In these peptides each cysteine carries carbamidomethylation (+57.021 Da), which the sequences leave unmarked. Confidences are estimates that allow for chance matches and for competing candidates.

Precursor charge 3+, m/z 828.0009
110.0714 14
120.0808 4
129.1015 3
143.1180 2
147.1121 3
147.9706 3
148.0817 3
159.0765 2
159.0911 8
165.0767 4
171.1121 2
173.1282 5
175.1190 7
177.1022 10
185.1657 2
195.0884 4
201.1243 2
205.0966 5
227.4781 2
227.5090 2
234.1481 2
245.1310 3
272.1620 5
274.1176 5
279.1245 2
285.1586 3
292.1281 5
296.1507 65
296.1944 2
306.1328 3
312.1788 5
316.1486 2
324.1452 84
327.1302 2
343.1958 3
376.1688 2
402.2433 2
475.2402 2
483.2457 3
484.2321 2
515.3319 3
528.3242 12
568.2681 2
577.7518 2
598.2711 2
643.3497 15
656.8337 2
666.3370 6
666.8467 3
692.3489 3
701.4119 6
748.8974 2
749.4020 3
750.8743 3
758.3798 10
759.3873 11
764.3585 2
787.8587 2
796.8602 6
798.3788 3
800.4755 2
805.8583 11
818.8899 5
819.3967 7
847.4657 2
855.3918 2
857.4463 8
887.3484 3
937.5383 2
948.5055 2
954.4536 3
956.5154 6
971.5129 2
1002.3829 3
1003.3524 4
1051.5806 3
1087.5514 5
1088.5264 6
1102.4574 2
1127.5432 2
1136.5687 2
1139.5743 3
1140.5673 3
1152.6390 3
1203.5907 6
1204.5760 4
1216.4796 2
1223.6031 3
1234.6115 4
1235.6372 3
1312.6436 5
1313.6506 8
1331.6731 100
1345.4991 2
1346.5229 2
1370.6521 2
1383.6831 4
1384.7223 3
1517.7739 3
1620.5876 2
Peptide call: GFSLDATGLN[Deamidated]CEDVDECDGNHR - likely; else GFSLDATGLNCEDVDECDGNHR picked at isotope +1 - unlikely
The extra dalton could be deamidation or an isotope peak.
Organism: Bos taurus
Interpreted peaks for the leading candidate: immonium H (110.07), immonium F (120.08), y2-NH3 2+ (148.08), y1 (175.12), a2 (177.10), b2 (205.10), b3-H2O (274.12), b3 (292.13), y2 (312.18), y4 (483.25), y5 (598.27), y7 (887.35), y8 (1002.38), y10 (1216.48), y11 (1345.50), y13 (1620.59)

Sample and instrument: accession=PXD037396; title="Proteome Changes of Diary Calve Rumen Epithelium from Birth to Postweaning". The analysed material came from Bos taurus. Sample details: strain: Holstein; material: rumen epithelium. The proteins had been digested by trypsin. Instrument = Q Exactive HF; fragmentation = HCD.